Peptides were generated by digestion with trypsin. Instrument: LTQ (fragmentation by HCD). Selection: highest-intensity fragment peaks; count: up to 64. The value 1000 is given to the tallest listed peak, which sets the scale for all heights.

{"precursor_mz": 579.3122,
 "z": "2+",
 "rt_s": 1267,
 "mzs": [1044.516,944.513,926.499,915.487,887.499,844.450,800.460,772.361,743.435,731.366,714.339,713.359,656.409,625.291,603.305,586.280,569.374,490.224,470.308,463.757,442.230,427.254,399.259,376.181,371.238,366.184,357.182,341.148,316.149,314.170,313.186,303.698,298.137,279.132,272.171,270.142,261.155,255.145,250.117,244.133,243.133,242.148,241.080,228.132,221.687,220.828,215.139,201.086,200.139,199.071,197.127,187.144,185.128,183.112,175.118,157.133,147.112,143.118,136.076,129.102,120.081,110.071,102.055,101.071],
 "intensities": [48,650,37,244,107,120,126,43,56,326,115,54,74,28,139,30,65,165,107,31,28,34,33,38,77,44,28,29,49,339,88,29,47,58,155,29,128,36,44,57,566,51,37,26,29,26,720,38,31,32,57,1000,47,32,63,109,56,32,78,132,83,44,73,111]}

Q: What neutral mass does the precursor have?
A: 1156.610 Da, which is the difference m/z − 1.00728 multiplied by 2.

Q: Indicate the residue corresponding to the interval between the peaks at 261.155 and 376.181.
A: The gap comes to 115.026. The residue that fits is aspartate (D), residue mass 115.027.

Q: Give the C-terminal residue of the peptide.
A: Lysine, symbol K.

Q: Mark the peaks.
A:
mz,ion
147.11,y1
261.16,y2
376.18,y3
490.22,y4
603.31,y5
731.37,y6
366.18,y6(2+)
844.45,y7
915.49,y8
243.13,b2
314.17,b3
427.25,b4
129.10,y1-H2O
586.28,y5-NH3
713.36,y6-H2O
714.34,y6-NH3
357.18,y6-H2O(2+)
215.14,a2
399.26,a4
157.13,internal-AI-CO
185.13,internal-AI
200.14,internal-IN-CO
201.09,internal-EA
228.13,internal-IN
242.15,internal-IQ
313.19,internal-AIQ
442.23,internal-EAIQ
101.07,immonium Q
102.06,immonium E

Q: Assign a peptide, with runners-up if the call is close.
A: LEAIQINDNK
Certainty: 99%